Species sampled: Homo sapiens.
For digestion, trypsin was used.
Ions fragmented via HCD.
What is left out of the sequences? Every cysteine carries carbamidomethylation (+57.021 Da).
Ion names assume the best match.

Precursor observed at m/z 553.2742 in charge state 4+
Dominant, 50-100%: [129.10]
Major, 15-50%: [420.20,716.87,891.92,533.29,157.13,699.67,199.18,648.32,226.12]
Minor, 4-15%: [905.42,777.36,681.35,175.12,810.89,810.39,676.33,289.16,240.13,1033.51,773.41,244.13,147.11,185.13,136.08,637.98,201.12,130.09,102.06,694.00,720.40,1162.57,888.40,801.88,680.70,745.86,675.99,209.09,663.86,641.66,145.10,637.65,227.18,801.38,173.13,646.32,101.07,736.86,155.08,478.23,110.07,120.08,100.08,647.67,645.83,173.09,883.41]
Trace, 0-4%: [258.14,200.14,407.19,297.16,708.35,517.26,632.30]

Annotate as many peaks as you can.
y1 +R 175.12; y2 +N 289.16; y3 +M 420.20; y4 +I 533.29; y5 +D 648.32; y6 +E 777.36; y7 +Q 905.42; y8 +K 1033.51; y8++ 517.26; y10++ +KE 645.83; y11++ +A 681.35; y12++ +E 745.86; y13++ +E 810.39; y14++ +Y 891.92; y15+++ +K 637.65; y16+++ +D 675.99; y17+++ +A 699.67; b2 +LA 185.13; y12-H2O++ 736.86; y13-H2O++ 801.38; y13-NH3++ 801.88; y14-NH3++ 883.41; a2 157.13; internal AK 200.14; internal KE-H2O 240.13; internal DK 244.13; internal KE 258.14; internal DKY 407.19; internal ADKY 478.23; imm(Q) 101.07; imm(E) 102.06; imm(Y) 136.08; y15+++ M+1 637.98; y10++ M+1 646.32; y16+++ M+1 676.33; y13++ M+1 810.89

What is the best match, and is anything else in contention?
LADKYEEAKEKQEDIMNR (confidence 99%)

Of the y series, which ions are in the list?
y1, y2, y3, y4, y5, y6, y7, y8, y10, y11, y12, y13, y14, y15, y16 and y17.

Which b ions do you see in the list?
b2.

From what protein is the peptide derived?
Nuclear pore complex protein Nup88 (NUP88, Q99567), residues 622 to 639.